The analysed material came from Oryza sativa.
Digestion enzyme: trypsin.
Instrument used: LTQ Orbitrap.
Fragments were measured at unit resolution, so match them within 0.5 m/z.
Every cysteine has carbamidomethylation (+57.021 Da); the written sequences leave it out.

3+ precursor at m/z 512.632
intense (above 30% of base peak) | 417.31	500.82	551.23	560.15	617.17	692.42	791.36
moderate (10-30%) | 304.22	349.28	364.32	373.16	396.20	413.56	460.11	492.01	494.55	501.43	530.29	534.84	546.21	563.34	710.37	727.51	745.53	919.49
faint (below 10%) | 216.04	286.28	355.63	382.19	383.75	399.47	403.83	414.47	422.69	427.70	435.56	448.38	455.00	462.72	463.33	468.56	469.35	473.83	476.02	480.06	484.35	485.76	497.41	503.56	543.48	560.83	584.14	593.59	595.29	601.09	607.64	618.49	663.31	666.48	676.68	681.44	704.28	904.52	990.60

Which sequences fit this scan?
SKFESLVQSLIER
Match confidence: very strong

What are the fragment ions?
417.31 [y_3]; 560.15 [b_10^2]; 617.17 [y_5 or b_11^2]; 551.23 [b_10-H2O^2 or a_5]; 791.36 [b_7]; 692.42 [b_6]; 364.32 [y_6-H2O^2]; 373.16 [y_6^2]; 745.53 [y_6]; 396.20 [b_7^2]; 460.11 [b_8^2]; 530.29 [y_4]; 304.22 [y_2]; 919.49 [b_8]; 492.01 [b_4]; 216.04 [b_2]; 681.44 [b_12^2]; 422.69 [y_7^2]

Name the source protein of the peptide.
Os09g0491772 protein (Os09g0491772, A0A0P0XPB1), residues 350 to 362.

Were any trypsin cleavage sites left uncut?
Count: 1. Location: after K2.

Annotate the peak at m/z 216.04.
That peak, m/z 216.04, is b_2: the first 2 residues (SK), charge 1+.